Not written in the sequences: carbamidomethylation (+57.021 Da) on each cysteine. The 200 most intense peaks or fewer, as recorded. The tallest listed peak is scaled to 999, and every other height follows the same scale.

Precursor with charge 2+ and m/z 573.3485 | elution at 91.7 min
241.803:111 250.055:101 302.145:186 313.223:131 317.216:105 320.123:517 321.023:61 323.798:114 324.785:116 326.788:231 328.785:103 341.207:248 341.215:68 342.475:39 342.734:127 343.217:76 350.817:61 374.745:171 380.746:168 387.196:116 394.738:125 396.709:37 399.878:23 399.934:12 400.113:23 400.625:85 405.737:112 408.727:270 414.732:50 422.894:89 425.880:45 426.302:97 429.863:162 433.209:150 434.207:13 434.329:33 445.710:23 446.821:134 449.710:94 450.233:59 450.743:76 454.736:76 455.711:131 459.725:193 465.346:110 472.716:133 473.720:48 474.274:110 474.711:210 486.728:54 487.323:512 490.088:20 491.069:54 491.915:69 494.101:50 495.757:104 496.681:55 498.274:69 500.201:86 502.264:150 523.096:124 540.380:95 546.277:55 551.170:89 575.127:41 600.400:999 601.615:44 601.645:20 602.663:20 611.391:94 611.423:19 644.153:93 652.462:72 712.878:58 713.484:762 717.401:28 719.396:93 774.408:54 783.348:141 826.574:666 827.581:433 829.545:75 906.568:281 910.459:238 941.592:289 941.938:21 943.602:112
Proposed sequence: GFDILLGLGIK
How sure: almost certain, 99%
Modifications: none
Theoretical neutral mass: 1144.6856 Da
Bond coverage: 6 of 10
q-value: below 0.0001
From protein: Collagen alpha-1(XXI) chain (COL21A1, E1BHG5)
Position in protein: 230-240
Species: Bos taurus
Order not fixed by the main ion series: G1-F2, G7-L8, G9-K11
Ions assigned: y3 317.216 | b3 320.123 | internal LGLG 341.215 | b4 433.209 | y5 487.323 | y6 600.400 | y7 713.484 | y8 826.574 | y8 13C 827.581 | y9 941.592

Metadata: Taxon: Bos taurus. The sample: material: pool of 4 embryos; time: 4-6 cell stage. The peptides result from digestion with trypsin. The instrument was timsTOF.